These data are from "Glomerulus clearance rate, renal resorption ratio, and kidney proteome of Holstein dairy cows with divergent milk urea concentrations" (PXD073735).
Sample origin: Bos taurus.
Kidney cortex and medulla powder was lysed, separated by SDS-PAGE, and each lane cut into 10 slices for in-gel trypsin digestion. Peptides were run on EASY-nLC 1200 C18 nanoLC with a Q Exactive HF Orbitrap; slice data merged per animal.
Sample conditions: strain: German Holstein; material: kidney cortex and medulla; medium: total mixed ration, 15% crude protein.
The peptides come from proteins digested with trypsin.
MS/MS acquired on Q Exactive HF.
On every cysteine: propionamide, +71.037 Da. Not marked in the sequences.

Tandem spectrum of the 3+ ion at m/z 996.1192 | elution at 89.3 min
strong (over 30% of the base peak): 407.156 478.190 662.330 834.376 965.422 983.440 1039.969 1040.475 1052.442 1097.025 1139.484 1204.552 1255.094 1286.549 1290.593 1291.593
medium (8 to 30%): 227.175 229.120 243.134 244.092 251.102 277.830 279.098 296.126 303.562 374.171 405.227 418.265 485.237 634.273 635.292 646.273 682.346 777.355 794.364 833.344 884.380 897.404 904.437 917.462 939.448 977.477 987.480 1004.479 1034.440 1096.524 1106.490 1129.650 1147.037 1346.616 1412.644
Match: YDQATDTILTVTENIFSSMGDAGEMVR with a sodium ion in place of a proton (+21.982 Da); the site is not settled, 0.90
Protein's organism: Bos taurus | Neutral mass: 2985.336 Da
Peak assignments: 227.175 internal-IL; 244.092 internal-DQ; 251.102 a2; 279.098 b2; 405.227 y3; 407.156 b3; 478.190 b4; 662.330 y6; 777.355 y7; 834.376 y8; 965.422 y9; 983.440 y18++; 1034.440 y10-H2O; 1039.969 y19++; 1040.475 y19++ 13C; 1052.442 y10; 1096.524 y20++; 1097.025 y20++ 13C; 1139.484 y11; 1147.037 y21++; 1204.552 y22++; 1255.094 y23++; 1286.549 y12; 1290.593 y24++